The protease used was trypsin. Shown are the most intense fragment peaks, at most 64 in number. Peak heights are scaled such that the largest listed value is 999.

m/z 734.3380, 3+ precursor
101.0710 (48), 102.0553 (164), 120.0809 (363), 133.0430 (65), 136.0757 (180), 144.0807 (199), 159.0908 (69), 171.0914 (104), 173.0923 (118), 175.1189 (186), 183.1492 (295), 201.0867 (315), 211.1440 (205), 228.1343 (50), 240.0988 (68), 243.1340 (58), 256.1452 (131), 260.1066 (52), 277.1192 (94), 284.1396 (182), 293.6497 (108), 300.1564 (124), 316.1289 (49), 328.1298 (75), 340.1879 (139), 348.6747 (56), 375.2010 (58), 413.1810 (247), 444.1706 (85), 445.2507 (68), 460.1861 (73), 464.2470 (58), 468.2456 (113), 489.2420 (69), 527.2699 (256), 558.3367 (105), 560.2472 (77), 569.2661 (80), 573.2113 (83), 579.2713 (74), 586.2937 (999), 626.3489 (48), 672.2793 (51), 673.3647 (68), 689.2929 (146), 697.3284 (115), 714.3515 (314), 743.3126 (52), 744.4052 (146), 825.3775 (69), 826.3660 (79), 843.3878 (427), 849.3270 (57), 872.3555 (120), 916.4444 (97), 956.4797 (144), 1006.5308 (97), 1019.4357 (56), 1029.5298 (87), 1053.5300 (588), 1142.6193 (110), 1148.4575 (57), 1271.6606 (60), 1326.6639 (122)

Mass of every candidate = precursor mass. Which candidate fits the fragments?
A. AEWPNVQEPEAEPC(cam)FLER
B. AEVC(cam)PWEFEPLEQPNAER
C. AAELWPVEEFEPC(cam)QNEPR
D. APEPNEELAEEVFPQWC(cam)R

Selected: B, AEVC(cam)PWEFEPLEQPNAER. Matching the b and y ions to the spectrum gives 4 for A, 17 for B, 1 for C and 1 for D.

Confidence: confident
Identified fragments: 101.0710 (imm. Q), 102.0553 (imm. E), 120.0809 (imm. F), 133.0430 (imm. C(cam)), 159.0908 (imm. W), 173.0923 (a2), 175.1189 (y1), 183.1492 (PL-CO internal), 201.0867 (b2), 211.1440 (PL internal), 243.1340 (LE internal), 256.1452 (PW-CO internal), 260.1066 (VC(cam) internal), 277.1192 (EF internal), 284.1396 (PW internal), 293.6497 (y5++), 300.1564 (b3), 316.1289 (WE internal), 340.1879 (EPL internal), 348.6747 (y6-H2O++), 375.2010 (y3), 413.1810 (PWE internal), 444.1706 (C(cam)PW internal), 460.1861 (b4), 468.2456 (PLEQ internal), 489.2420 (y4), 527.2699 (y9++), 560.2472 (PWEF internal), 569.2661 (y5-NH3), 573.2113 (C(cam)PWE internal), 586.2937 (y5), 689.2929 (PWEFE internal), 697.3284 (y6-NH3), 714.3515 (y6), 743.3126 (b6), 825.3775 (y7-H2O), 826.3660 (y7-NH3), 843.3878 (y7), 872.3555 (b7), 956.4797 (y8), 1019.4357 (b8), 1053.5300 (y9), 1148.4575 (b9)
Probably co-isolated: APSSLAVSPDGTLYVADLGNVR [z=3] - 445.2507 (y4), 558.3367 (y5), 626.3489 (b7), 673.3647 (y6), 1006.5308 (y9)